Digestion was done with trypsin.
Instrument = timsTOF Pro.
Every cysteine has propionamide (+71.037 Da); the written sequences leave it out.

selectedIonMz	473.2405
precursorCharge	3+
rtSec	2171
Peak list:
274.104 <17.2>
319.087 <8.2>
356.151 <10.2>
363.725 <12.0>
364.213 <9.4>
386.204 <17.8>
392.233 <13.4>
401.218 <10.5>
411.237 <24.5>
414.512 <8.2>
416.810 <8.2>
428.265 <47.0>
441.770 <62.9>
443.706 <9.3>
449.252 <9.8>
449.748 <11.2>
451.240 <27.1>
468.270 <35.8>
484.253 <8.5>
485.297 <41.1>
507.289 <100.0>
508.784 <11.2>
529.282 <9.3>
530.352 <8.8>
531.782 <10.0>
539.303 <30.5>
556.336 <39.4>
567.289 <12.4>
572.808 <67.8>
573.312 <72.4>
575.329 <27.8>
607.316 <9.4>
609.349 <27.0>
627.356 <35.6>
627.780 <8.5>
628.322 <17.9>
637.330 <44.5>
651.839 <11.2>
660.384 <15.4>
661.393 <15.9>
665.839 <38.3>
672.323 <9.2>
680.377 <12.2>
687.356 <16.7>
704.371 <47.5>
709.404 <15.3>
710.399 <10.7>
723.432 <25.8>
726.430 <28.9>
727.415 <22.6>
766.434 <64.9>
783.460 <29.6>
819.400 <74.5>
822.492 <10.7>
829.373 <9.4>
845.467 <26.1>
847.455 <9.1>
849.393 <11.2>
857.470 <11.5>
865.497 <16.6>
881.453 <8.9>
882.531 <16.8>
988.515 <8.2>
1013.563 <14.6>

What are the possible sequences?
{"SGEMMVGGLAPGRR": "99%"}

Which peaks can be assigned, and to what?
b3: 274.10
y7(2+): 363.73
y8(2+): 392.23
y9(2+): 441.77
y4-NH3: 468.27
y4: 485.30
y10(2+): 507.29
y5-NH3: 539.30
y5: 556.34
y11(2+): 572.81
y11(2+) 13C: 573.31
y12-H2O(2+): 628.32
y12(2+): 637.33
y13(2+): 665.84
y7-NH3: 709.40
y7: 726.43
y8-NH3: 766.43
y8: 783.46
y9-NH3: 865.50
y9: 882.53
y10: 1013.56

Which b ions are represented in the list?
b3.

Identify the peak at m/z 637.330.
The m/z 637.330 peak is y12(2+), meaning the last 12 residues (EMMVGGLAPGRR), charge 2+.